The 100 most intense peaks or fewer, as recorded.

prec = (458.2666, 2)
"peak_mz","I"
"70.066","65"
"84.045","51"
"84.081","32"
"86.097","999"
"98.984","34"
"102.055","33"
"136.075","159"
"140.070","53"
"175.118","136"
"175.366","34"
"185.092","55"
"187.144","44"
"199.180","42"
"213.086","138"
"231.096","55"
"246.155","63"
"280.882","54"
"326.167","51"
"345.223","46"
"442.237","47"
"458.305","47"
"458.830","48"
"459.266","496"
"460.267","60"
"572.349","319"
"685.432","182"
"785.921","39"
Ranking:
* ETLINVAR 99%
Calculated mass: 914.5185 Da
Mass error: +0.1 ppm
Bonds covered: 5 of 7
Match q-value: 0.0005
Neutral mass: 914.519 Da
Identified fragments: imm E-18 at 84.045, imm L/I at 86.097, a1 at 102.055, y1 at 175.118, b2-18 at 213.086, b2 at 231.096, y2 at 246.155, b3-18 at 326.167, y3 at 345.223, y4-17 at 442.237, y5 at 572.349, y6 at 685.432

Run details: Source organism: Xenopus laevis. Proteins were subjected to digestion with trypsin. MS used: Q Exactive Plus.